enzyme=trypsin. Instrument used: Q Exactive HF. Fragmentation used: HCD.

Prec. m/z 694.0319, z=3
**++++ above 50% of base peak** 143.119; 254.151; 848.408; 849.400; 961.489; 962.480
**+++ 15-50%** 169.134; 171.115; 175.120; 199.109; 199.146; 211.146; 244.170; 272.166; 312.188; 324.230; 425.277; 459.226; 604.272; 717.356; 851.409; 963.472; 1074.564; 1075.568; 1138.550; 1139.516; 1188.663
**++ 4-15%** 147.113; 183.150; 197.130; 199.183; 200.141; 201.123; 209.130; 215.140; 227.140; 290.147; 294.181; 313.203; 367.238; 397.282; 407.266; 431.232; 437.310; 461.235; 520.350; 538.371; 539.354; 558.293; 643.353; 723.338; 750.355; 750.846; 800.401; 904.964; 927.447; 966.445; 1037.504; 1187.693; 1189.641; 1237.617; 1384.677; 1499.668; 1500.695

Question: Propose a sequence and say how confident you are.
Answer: [+57.0215]-ITLPVDFVTADKFDENAK (confidence 85%)

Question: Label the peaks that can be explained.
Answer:
mz,ion
848.408,y15^2+
143.119,a1
254.151,b2-H2O
1138.550,y10
459.226,int. PVDF
171.115,b1
272.166,b2
244.170,a2
1037.504,y9
1237.617,y11
904.964,y16^2+
750.355,y13^2+
367.238,b3-H2O
558.293,int. PVDFV
723.338,y6
966.445,y8
461.235,y4
147.113,y1
1384.677,y12
201.123,y2-NH3
200.141,y2-H2O

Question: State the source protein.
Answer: Phosphoglycerate kinase 1 (PGK1, P00558), residues 280 to 297.

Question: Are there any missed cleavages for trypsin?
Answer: The enzyme failed to cut after K12, giving a count of 1.